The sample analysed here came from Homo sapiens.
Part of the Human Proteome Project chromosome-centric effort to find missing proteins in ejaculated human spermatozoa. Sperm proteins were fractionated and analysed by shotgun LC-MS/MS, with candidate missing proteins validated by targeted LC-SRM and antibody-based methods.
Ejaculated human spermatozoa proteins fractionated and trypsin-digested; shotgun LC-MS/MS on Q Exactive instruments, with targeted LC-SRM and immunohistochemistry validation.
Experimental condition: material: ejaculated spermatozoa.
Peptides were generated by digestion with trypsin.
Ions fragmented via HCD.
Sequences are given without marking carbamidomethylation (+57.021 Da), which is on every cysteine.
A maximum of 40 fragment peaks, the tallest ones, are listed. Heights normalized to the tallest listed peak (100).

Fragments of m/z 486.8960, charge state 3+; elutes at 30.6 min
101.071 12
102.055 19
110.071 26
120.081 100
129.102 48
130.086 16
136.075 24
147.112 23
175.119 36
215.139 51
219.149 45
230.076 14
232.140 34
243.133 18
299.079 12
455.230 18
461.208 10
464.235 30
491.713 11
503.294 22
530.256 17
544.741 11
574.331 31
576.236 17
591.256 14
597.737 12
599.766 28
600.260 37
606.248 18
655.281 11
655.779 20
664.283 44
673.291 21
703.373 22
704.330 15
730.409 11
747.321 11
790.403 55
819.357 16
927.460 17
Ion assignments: immonium Q = 101.071; immonium E = 102.055; immonium H = 110.071; y1 = 175.119; a2 = 215.139; b2 = 243.133; y8-H2O(2+) = 455.230; y8(2+) = 464.235; y4 = 503.294; y5 = 574.331; y10-H2O(2+) = 599.766; y10-NH3(2+) = 600.260; y11-H2O(2+) = 664.283; y11(2+) = 673.291; y6 = 703.373; y7 = 790.403; y8 = 927.460
Plausible peptides:
- LEQ[Deamidated]CHSEASLQR (0.50)
- LEQCHSEASLQR as its M+1 isotope (0.35)
Taxon: Homo sapiens | Neutral mass: 1457.666 Da